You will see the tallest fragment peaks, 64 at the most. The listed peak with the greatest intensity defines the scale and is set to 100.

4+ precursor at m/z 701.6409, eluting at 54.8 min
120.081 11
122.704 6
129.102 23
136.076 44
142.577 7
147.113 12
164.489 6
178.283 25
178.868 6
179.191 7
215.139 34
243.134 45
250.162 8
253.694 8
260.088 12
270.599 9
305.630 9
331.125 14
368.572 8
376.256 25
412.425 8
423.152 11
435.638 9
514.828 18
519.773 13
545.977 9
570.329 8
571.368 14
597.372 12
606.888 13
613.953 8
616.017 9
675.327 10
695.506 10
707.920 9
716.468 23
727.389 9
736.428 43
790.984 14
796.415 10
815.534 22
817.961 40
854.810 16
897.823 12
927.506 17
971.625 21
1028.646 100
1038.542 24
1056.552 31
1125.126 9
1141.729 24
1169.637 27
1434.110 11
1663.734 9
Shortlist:
- IEVVRGPMSSLYGSDALGGVVNIITKK (99%)
Modifications: none
Calculated monoisotopic mass: 2802.5314 Da
Bonds covered: 14 of 26
Protein match: Colicin I receptor (cirA, P17315)
Location: 133-159
Taxon: Escherichia coli
Observed mass: 2802.534 Da
Peak labels:
| m/z | ion |
|---|---|
| 147.113 | y1 |
| 376.256 | y3 |
| 716.468 | y6 |
| 815.534 | y7 |
| 971.625 | y9 |
| 1028.646 | y10 |
| 514.828 | y10²⁺ |
| 1141.729 | y11 |
| 571.368 | y11²⁺ |
| 606.888 | y12²⁺ |
| 707.920 | y14²⁺ |
| 736.428 | y15²⁺ |
| 817.961 | y16²⁺ |
| 243.134 | b2 |
| 597.372 | b5 |
| 1056.552 | b10 |
| 1169.637 | b11 |
| 129.102 | y1-H2O |
| 1038.542 | b10-H2O |
| 519.773 | b10-H2O²⁺ |
| 215.139 | a2 |
| 260.088 | internal GSD |
| 331.125 | internal GSDA |
| 423.152 | internal YGSD |
| 136.076 | immonium Y |

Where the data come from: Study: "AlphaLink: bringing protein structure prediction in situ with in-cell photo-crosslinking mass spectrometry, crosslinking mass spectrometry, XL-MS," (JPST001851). Material from Escherichia coli was analysed. Photo-leucine labelled E. coli UV-crosslinked in cells; membrane enrichment, SDS-PAGE in-gel trypsin digestion, SCX then SEC fractionation; C18 nanoLC on Orbitrap Fusion Lumos, DDA, decision-tree HCD, Orbitrap MS2. Sample details: run type: fraction series; strain: K12; material: cells; treatment: photo-leucine labelling and in-cell UV crosslinking; dose: 0.75 mM photo-leucine; time: 22 h growth; medium: M9 minimal medium with 0.2% glucose; extract: membrane fraction, crosslinked peptides enriched by SCX and SEC; fraction: SCX18_SEC6. The digest was prepared with trypsin. Mass spectrometer used: Orbitrap Fusion Lumos.